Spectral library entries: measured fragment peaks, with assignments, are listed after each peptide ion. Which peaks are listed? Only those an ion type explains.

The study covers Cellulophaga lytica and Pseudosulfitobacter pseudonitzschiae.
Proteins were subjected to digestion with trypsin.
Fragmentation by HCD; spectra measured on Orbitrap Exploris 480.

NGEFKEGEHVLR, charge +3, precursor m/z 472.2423
(102.055 : 28.3) (imm. E)
(110.071 : 26.5) (imm. H)
(120.081 : 51.1) (imm. F)
(144.077 : 15.6) (a2)
(169.061 : 21.1) (internal GE-H2O)
(172.071 : 30.6) (b2)
(175.119 : 35.5) (y1)
(187.072 : 10.5) (internal GE)
(262.669 : 35.2) (y4++)
(276.171 : 15.9) (internal FK)
(283.104 : 17.5) (b3-H2O)
(288.202 : 33.1) (y2)
(301.113 : 21.2) (b3)
(355.700 : 28.5) (y6++)
(372.206 : 12.8) (y9+++)
(372.540 : 13.5) (y9+++ M+1)
(387.271 : 54.5) (y3)
(411.217 : 31.0) (y7-H2O++)
(420.224 : 34.2) (y7++)
(434.227 : 66.6) (y11+++)
(466.567 : 83.8) (precursor-NH3+++)
(475.758 : 12.9) (y8-NH3++)
(484.269 : 62.2) (y8++)
(524.336 : 35.6) (y4)
(557.804 : 100.0) (y9++)
(613.321 : 36.5) (y10-H2O++)
(622.323 : 13.3) (y10++)
(650.835 : 92.7) (y11++)
(710.397 : 58.1) (y6)
(821.423 : 10.8) (y7-H2O)
(839.439 : 77.8) (y7)
(967.533 : 14.3) (y8)
Conf.: 99%

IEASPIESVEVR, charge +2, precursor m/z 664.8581
(102.055 : 2.0) (imm. E)
(159.077 : 3.7) (internal AS)
(175.119 : 5.9) (y1)
(183.149 : 6.8) (internal PI-CO)
(185.093 : 1.6) (internal SP)
(201.087 : 1.7) (internal EA)
(211.145 : 4.5) (internal PI)
(215.139 : 32.2) (a2)
(243.134 : 50.8) (b2)
(270.109 : 3.3) (internal EAS-H2O)
(274.188 : 10.7) (y2)
(288.120 : 2.9) (internal EAS)
(314.171 : 18.4) (b3)
(330.165 : 1.1) (internal IES)
(340.189 : 3.4) (internal PIE)
(373.208 : 2.7) (a4)
(383.192 : 4.3) (b4-H2O)
(401.204 : 7.3) (b4)
(403.231 : 2.6) (y3)
(427.219 : 1.9) (internal SPIE)
(464.759 : 30.3) (y8++)
(498.259 : 1.5) (b5)
(499.270 : 3.0) (y9-H2O++)
(502.301 : 3.3) (y4)
(508.275 : 7.1) (y9++)
(534.789 : 3.9) (y10-H2O++)
(589.331 : 15.5) (y5)
(655.328 : 2.6) (internal PIESVE)
(656.343 : 1.8) (precursor-NH3++)
(700.359 : 1.7) (y6-H2O)
(718.374 : 25.4) (y6)
(831.458 : 11.2) (y7)
(911.487 : 1.6) (y8-NH3)
(928.511 : 100.0) (y8)
(1015.543 : 29.2) (y9)
(1068.572 : 3.2) (y10-H2O)
(1086.580 : 63.7) (y10)
(1197.605 : 3.7) (y11-H2O)
(1215.624 : 11.4) (y11)
Conf.: 99%

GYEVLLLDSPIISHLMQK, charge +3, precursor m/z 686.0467
(102.055 : 10.2) (imm. E)
(104.054 : 8.6) (imm. M)
(129.102 : 7.2) (y1-H2O)
(136.076 : 32.7) (imm. Y)
(147.113 : 10.8) (y1)
(185.167 : 5.4) (internal VL-CO)
(193.097 : 100.0) (a2)
(199.180 : 32.5) (internal LL-CO)
(201.124 : 17.1) (internal IS)
(213.161 : 12.1) (internal VL)
(221.092 : 68.0) (b2)
(227.176 : 30.7) (internal LL)
(229.119 : 18.9) (internal EV)
(258.144 : 7.8) (y2-NH3)
(275.173 : 5.8) (y2)
(293.116 : 5.3) (internal YE)
(298.179 : 6.1) (internal SPI)
(316.150 : 10.9) (internal LDS)
(326.244 : 8.2) (internal VLL)
(342.202 : 18.1) (internal EVL)
(350.135 : 65.3) (b3)
(406.213 : 10.8) (y3)
(413.203 : 7.6) (internal LDSP)
(421.207 : 7.4) (a4)
(449.202 : 23.7) (b4)
(455.286 : 8.9) (internal EVLL)
(519.301 : 6.3) (y4)
(533.809 : 40.5) (y9++)
(562.288 : 11.2) (b5)
(577.325 : 30.8) (y10++)
(634.835 : 19.8) (y11++)
(656.354 : 12.3) (y5)
(675.375 : 7.1) (b6)
(682.381 : 6.4) (y12-H2O++)
(691.388 : 29.6) (y12++)
(743.390 : 44.2) (y6)
(747.923 : 27.5) (y13++)
(804.466 : 17.1) (y14++)
(856.473 : 30.4) (y7)
(969.564 : 13.9) (y8)
(1066.607 : 56.7) (y9)
(1268.668 : 42.6) (y11)
(1381.755 : 15.1) (y12)
(1382.757 : 15.6) (b13-H2O)
Conf.: 99%

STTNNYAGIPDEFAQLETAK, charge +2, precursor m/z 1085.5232
(129.102 : 3.8) (y1-H2O)
(183.149 : 9.3) (internal IP-CO)
(211.144 : 10.5) (internal IP)
(229.093 : 36.8) (internal NN)
(448.238 : 3.3) (y4)
(501.193 : 5.8) (b5-NH3)
(518.217 : 4.7) (b5)
(561.327 : 5.7) (y5)
(664.257 : 6.3) (b6-NH3)
(681.279 : 6.2) (b6)
(688.291 : 4.4) (internal PDEFAQ)
(689.380 : 3.5) (y6)
(735.295 : 4.9) (b7-NH3)
(760.421 : 5.0) (y7)
(792.319 : 3.6) (b8-NH3)
(809.348 : 4.2) (b8)
(904.423 : 3.7) (b9-H2O)
(905.401 : 6.4) (b9-NH3)
(907.488 : 3.5) (y8)
(922.435 : 6.6) (b9)
(1036.530 : 4.6) (y9)
(1230.599 : 3.5) (y11-H2O)
(1248.611 : 100.0) (y11)
(1361.688 : 4.6) (y12)
(1418.723 : 23.9) (y13)
(1489.751 : 18.1) (y14)
Conf.: 99%

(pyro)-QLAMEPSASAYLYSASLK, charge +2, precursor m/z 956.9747
(104.053 : 10.5) (imm. M)
(129.103 : 6.6) (y1-H2O)
(136.076 : 5.1) (imm. Y)
(147.112 : 3.0) (y1)
(157.097 : 2.9) (internal PS-CO)
(175.091 : 5.0) (internal AM-CO)
(185.093 : 3.2) (internal PS)
(203.086 : 6.5) (internal AM)
(261.091 : 24.3) (internal ME)
(268.166 : 4.2) (a3)
(296.160 : 29.0) (b3)
(332.127 : 10.9) (internal AME)
(347.231 : 5.0) (y3)
(414.200 : 4.2) (internal PSASA)
(418.270 : 2.6) (y4)
(427.202 : 24.4) (b4)
(505.298 : 11.9) (y5)
(538.234 : 4.1) (b5-H2O)
(556.247 : 10.0) (b5)
(577.264 : 5.1) (internal PSASAY)
(668.364 : 17.5) (y6)
(670.352 : 3.1) (y13-H2O++)
(679.353 : 31.0) (y13++)
(781.447 : 10.1) (y7)
(944.509 : 17.0) (y8)
(1015.550 : 11.8) (y9)
(1102.577 : 27.1) (y10)
(1173.612 : 12.0) (y11)
(1260.636 : 12.8) (y12)
(1339.698 : 8.0) (y13-H2O)
(1357.701 : 100.0) (y13)
(1486.729 : 6.8) (y14)
Conf.: 99%